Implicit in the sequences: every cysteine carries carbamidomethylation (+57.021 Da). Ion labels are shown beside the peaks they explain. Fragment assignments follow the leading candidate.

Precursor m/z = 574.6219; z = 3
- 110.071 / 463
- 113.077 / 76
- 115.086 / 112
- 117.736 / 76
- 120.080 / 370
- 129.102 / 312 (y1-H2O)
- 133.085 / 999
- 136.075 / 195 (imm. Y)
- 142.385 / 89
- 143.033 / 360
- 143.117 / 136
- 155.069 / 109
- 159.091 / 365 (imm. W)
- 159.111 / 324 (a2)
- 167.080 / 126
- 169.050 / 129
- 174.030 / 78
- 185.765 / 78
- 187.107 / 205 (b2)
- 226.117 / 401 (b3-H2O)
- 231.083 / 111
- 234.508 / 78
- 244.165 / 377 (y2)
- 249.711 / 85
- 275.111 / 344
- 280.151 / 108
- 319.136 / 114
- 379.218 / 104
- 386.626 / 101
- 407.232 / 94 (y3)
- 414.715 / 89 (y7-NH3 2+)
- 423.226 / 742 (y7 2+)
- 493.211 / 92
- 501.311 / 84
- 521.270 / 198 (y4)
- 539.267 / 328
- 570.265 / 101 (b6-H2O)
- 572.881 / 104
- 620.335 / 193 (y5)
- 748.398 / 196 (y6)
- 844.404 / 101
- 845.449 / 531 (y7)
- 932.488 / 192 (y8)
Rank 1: VSGWGTTTSPQVNYPK (confidence 99%)
Mods: none
Chemical formula: C77H116N20O25
Calculated mass: 1720.8420 Da
From protein: Kallikrein-13 (KLK13, Q9UKR3)
Location: 159-174
Species: Homo sapiens
Order not fixed by the main ion series: V1-S2, G3-T8, P15-K16

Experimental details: Sample organism: Homo sapiens. Cleaved with trypsin. Peptide fragmentation: HCD.